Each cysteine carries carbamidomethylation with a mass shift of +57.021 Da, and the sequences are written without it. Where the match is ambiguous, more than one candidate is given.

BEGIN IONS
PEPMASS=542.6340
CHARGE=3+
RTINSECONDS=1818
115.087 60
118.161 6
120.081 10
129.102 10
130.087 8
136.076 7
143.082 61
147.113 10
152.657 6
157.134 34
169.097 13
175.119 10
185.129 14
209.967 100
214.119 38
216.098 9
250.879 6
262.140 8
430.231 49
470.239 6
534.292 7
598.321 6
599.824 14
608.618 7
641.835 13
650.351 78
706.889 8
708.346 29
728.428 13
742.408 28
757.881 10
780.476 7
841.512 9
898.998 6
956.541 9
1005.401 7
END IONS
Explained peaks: 650.351 y12++, 143.082 b2+, 115.087 a2+, 430.231 y4+, 214.119 b3+, 157.134 internal-AI-CO, 742.408 y14++, 599.824 y11++, 185.129 internal-AI, 169.097 internal-PA, 641.835 y12-NH3++, 728.428 y7+, 129.102 y1-H2O+, 147.113 y1+, 216.098 internal-TN, 841.512 y8+, 956.541 y9+, 262.140 y2+, 130.087 y1-NH3+, 706.889 y13++, 534.292 y10-NH3++
Leading candidate: AAAITNQDLGKLPADK 0.99
Theoretical neutral mass: 1624.8784 Da
Precursor error: +1.1 ppm
Cleavages seen: 10 of 15
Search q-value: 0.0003
Protein match: Fumarate hydratase class II (fumC, Q55674)
Location: 55-70
Taxon: Synechocystis sp.

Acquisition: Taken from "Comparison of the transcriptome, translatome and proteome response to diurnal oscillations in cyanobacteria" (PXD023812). Species: Synechocystis sp. PCC 6803 substr. GT-I. The sample: strain: PCC 6803 substrain GT-I; material: cells; medium: BG-11; setting: turbidostat photobioreactor, artificial day-night light regime, 7% CO2. The protease used was trypsin. MS instrument: Q Exactive HF | fragmentation: HCD.